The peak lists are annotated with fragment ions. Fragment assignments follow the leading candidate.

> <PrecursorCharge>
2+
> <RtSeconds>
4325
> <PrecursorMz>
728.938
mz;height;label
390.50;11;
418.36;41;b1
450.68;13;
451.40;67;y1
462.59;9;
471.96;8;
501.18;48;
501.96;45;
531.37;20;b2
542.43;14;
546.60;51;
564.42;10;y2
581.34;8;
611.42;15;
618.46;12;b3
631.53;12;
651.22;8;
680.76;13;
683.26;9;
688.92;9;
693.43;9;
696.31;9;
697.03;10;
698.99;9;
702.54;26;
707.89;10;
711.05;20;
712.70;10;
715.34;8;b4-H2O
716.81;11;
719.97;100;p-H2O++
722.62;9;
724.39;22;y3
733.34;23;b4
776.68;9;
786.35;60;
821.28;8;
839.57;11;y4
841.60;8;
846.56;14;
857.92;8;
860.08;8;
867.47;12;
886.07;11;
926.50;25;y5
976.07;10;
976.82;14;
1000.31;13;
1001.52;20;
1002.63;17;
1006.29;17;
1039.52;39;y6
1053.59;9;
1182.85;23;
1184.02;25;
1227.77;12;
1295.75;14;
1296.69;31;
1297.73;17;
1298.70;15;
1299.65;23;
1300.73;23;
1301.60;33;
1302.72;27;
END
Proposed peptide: [+304.2071]-LLSDC[+57.0215]LK[+304.2071]
Confidence in the match: 50%
Alternative assignments: [+304.2071]-IISDLC[+57.0215]K[+304.2071] 35%; other 15%
More than one peptide fits the precursor and some of the fragments.

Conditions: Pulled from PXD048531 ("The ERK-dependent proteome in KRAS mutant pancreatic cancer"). Organism(s): Homo sapiens. The study maps ERK-dependent protein and phosphosite changes in KRAS mutant pancreatic cancer cell lines treated with the selective ERK1/2 inhibitor SCH772984 or DMSO for 1 and 24 h. Each cell line forms one TMTpro 16-plex set (quadruplicates per condition and time), fractionated by high-pH reversed phase and analysed for global proteome and Fe-NTA/TiO2-enriched phosphoproteome. Sample conditions: material: cultured cells; health: pancreatic ductal adenocarcinoma (KRAS mutant); extract: total peptides (global proteome); multiplexed conditions: SCH772984 1 uM vs vehicle (DMSO), 1 h and 24 h; fraction: 15. Digested with trypsin. Precursors were fragmented using CID; instrument: Orbitrap Fusion Lumos. Fragment m/z values are accurate only to about 0.5.